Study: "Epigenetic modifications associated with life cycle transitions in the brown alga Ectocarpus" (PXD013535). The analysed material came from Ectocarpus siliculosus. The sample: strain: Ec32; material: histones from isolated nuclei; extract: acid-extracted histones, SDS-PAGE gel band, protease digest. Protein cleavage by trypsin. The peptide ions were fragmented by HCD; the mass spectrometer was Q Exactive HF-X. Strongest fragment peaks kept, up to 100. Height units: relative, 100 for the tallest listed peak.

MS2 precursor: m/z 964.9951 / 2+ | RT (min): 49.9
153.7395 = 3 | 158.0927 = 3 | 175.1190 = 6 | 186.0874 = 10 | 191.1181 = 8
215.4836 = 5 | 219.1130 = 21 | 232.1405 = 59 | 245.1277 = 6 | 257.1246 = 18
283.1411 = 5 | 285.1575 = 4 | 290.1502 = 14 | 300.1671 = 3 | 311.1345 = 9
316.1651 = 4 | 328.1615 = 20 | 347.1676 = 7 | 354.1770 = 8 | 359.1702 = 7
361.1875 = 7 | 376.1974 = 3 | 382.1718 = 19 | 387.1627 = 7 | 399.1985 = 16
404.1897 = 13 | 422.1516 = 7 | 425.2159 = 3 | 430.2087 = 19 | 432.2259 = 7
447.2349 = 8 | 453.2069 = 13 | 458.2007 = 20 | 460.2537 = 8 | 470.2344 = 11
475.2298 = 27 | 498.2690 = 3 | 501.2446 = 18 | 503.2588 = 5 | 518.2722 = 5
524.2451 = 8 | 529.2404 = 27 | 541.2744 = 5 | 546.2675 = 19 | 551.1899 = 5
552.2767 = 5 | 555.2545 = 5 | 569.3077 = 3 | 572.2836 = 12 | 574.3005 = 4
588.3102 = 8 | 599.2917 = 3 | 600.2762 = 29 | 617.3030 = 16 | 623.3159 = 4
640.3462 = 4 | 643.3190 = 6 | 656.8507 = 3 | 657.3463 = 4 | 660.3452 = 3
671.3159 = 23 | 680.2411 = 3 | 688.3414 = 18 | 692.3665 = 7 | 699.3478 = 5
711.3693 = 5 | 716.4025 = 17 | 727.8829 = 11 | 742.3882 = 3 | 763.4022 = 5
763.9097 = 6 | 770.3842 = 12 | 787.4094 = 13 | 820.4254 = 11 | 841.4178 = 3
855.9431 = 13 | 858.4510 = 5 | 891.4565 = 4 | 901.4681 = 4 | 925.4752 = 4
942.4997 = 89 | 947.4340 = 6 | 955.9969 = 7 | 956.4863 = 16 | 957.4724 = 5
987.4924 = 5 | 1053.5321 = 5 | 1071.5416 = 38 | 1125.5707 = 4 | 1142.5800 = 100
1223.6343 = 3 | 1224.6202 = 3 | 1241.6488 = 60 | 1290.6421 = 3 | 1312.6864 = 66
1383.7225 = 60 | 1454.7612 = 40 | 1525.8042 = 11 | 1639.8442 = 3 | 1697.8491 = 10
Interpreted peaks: y1-NH3 158.09; y1 175.12; int. AN 186.09; a2 191.12; b2 219.11; y2 232.14; int. AAN 257.12; int. AAAA 285.16; b3 290.15; int. AANA 328.16; y3 347.17; a4 376.20; b4-NH3 387.16; b4 404.19; a5 447.23; b5-NH3 458.20; y4 460.25; b5 475.23; a6 518.27; b6-NH3 529.24; b6 546.27; y5 588.31; b7-H2O 599.29; b7-NH3 600.28; b7 617.30; y12^2+ 656.85; y12^2+ 13C 657.35; a8 660.35; b8-NH3 671.32; b8 688.34; y13^2+ 692.37; int. PEKQLD 711.37; y6 716.40; y14^2+ 727.88; y15^2+ 763.40; y15^2+ 13C 763.91; b9-NH3 770.38; b9 787.41; y16^2+ 820.43; b10-NH3 841.42; y17^2+ 855.94; b10 858.45; y18^2+ 891.46; y8-NH3 925.48; y8 942.50; precursor-H2O^2+ 956.00; precursor-NH3^2+ 956.49; b11 987.49; y9-H2O 1053.53; y9 1071.54; y10 1142.58; y11-H2O 1223.63; y11-NH3 1224.62; y11 1241.65; y12 1312.69; y13 1383.72; y14 1454.76; y15 1525.80; y16 1639.84; b17 1697.85
Best match: FAANAAAAVAEPEKQLDGR
How sure: high
Modifications: none
Molecular formula: C83H133N25O28
Calculated monoisotopic mass: 1927.9752 Da
Precursor error: +0.2 ppm
Bond coverage: 17 of 18
Protein match: RRM domain-containing protein (Uncharacterized, D7FN41)
Location: 331-349
Protein's organism: Ectocarpus siliculosus
Precursor neutral mass: 1927.976 Da
Stretches of unproven order: P12-E13